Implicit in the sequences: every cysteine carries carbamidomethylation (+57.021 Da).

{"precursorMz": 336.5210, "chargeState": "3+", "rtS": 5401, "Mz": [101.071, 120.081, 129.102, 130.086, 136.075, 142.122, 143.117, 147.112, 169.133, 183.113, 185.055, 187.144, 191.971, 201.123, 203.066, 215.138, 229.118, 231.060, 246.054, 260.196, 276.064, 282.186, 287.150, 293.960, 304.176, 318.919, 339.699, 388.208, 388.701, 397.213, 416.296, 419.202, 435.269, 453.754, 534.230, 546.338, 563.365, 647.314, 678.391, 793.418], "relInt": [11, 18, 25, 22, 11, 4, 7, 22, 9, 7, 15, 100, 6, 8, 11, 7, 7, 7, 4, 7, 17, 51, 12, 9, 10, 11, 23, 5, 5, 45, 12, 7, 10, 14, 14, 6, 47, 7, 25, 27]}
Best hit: TLDDFRIK (confident)
Chemical formula: C45H74N12O14
Calculated mass: 1006.5447 Da
Share of listed intensity explained: 79%
Cleavages seen: 7 of 7
Protein match: Keratin, type I cytoskeletal 9 (KRT9, P35527)
Residues: 235-242
Taxon: Homo sapiens
Observed mass: 1006.541 Da
What each peak is:
187.144: a2
282.186: y4^2+
563.365: y4
397.213: y6^2+
793.418: y6
678.391: y5
129.102: y1-H2O
339.699: y5^2+
130.086: y1-NH3
147.112: y1
120.081: Imm-F
534.230: DDFR internal
453.754: y7^2+
416.296: y3
203.066: DD-CO internal
304.176: FR internal
201.123: LD-CO internal
260.196: y2
231.060: DD internal
229.118: LD internal
215.138: b2
419.202: DFR internal
546.338: y4-NH3
388.208: y6-H2O^2+
388.701: y6-NH3^2+

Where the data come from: The sample was taken from Homo sapiens. Sample conditions: material: colorectal tissue, microdissected cells (FFPE); clinical group: normal mucosa. Fragmentation type: HCD.